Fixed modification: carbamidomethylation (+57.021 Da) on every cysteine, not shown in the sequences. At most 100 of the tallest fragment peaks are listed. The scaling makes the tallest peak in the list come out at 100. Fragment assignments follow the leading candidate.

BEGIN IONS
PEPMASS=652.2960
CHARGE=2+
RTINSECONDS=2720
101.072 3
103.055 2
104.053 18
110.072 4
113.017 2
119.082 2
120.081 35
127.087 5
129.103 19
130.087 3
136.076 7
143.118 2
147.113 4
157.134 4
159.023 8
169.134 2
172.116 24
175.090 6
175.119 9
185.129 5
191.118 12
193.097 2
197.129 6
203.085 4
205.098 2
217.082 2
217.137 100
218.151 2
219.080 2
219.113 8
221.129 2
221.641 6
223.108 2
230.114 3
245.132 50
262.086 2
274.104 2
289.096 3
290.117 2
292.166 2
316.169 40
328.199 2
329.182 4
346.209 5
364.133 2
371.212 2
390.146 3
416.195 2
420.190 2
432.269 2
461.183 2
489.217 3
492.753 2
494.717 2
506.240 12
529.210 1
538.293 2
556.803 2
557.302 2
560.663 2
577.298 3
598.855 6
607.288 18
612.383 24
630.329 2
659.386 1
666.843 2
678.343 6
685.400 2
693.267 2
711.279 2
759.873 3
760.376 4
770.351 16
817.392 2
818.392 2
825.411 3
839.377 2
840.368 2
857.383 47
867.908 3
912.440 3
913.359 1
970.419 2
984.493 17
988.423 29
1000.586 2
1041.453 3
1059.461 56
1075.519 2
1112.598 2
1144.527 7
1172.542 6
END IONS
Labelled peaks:
mz,ion
217.137,a2
1059.461,y9
245.132,b2
857.383,y7
316.169,b3
988.423,y8
129.103,y1-H2O
607.288,y5
104.053,immonium M
770.351,y6
506.240,y4
136.076,immonium Y
1172.542,y10
175.090,internal-AM-CO
346.209,y3
185.129,internal-LA
147.113,y1
203.085,internal-AM
157.134,internal-LA-CO
329.182,y3-NH3
390.146,internal-TCQ
1041.453,y9-H2O
289.096,internal-CQ
130.087,y1-NH3
101.072,immonium Q
489.217,y4-NH3
219.080,internal-MS
328.199,y3-H2O
290.117,internal-AMS
839.377,y7-H2O
461.183,internal-TCQA
218.151,y2
420.190,y7-H2O++
262.086,internal-TC
494.717,y8++
970.419,y8-H2O
Peptide candidates: {"MLAMSYTCQAK": 0.99}
Formula: C54H90N14O17S3
Calculated mass: 1302.5771 Da
Mass error: +0.3 ppm
Explained intensity: 65%
From protein: Ankyrin repeat domain-containing protein 50 (ANKRD50, Q9ULJ7)
Residues: 435-445
Measured neutral mass: 1302.577 Da
Order not shown by the fragments: none

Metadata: The sample derives from Homo sapiens. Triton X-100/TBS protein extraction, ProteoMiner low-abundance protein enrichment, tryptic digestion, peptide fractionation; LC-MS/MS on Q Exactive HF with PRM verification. Recorded for this sample: material: bladder tissue; method: LC-MS/MS, Q Exactive HF. Protein cleavage by trypsin. How were the ions fragmented? By HCD.